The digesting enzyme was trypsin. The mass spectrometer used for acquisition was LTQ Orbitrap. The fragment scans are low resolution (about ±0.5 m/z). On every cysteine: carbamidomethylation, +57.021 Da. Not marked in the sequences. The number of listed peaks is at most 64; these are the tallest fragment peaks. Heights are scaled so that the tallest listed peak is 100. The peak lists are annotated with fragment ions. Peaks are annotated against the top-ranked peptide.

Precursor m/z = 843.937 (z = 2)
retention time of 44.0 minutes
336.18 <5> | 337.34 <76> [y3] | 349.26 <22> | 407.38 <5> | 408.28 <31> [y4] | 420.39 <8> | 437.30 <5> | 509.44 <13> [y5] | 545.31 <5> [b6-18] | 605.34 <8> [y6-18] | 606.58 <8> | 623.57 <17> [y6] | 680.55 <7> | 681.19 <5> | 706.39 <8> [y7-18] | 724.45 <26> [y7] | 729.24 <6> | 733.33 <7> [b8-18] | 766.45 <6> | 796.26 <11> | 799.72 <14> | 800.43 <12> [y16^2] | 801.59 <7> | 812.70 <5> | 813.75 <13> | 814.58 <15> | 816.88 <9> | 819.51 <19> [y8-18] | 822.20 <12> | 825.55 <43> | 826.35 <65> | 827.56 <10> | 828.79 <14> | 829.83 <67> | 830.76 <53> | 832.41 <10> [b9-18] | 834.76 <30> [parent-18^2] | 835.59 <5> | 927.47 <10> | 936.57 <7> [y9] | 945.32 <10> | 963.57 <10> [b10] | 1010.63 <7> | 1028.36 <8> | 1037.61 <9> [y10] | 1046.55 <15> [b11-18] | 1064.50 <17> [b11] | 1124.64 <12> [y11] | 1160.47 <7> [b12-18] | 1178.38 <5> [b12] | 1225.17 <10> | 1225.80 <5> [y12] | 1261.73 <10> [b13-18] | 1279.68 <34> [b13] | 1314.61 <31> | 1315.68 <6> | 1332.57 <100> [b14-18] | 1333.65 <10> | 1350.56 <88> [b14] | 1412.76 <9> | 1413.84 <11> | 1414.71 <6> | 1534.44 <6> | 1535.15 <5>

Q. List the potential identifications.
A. STAAMTSTVLTNTAPSK(+6)
How sure: near certain

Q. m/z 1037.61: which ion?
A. m/z 1037.61 corresponds to y10, i.e. the last 10 residues (TVLTNTAPSK), charge 1+.